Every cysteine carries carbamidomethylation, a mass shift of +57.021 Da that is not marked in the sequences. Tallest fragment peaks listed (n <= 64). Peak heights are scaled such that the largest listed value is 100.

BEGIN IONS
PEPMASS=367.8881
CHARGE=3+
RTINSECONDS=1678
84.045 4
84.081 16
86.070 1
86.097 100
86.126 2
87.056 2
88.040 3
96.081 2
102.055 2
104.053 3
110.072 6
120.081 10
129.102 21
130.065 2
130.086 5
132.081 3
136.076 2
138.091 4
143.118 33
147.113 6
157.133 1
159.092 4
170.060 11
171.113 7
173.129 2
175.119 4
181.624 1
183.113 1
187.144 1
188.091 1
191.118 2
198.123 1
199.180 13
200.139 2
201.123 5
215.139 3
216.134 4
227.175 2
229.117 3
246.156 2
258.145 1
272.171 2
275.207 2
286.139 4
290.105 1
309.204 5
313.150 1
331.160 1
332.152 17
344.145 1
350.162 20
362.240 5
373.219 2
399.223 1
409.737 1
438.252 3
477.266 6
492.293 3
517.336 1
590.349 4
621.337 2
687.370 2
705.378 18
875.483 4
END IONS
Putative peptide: IIGIDIDSKK
Conf.: secure, 99%
Mods: none
Precursor error: -1.5 ppm
Order not shown by the fragments: none
Interpreted peaks:
Imm-L/I: 86.097
IG-CO internal: 143.118
y1-H2O: 129.102
y6: 705.378
Imm-K-NH3: 84.081
a2: 199.180
IG internal: 171.113
y4: 477.266
y1: 147.113
y3: 362.240
y1-NH3: 130.086
ID-CO internal: 201.123
SK internal: 216.134
y8: 875.483
GID internal: 286.139
y5: 590.349
Imm-D: 88.040
ID internal: 229.117
b2: 227.175
y2: 275.207
y6-H2O: 687.370
DSK-H2O internal: 313.150
DSK internal: 331.160
IGID internal: 399.223
y7++: 409.737
DID internal: 344.145
y3++: 181.624
SK-H2O internal: 198.123

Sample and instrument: Biological source: Arabidopsis thaliana. Sample details: strain: Col-0; material: seedlings; time: 2 weeks old. Enzyme: trypsin. The instrument in this experiment was Q Exactive; ions were fragmented by HCD.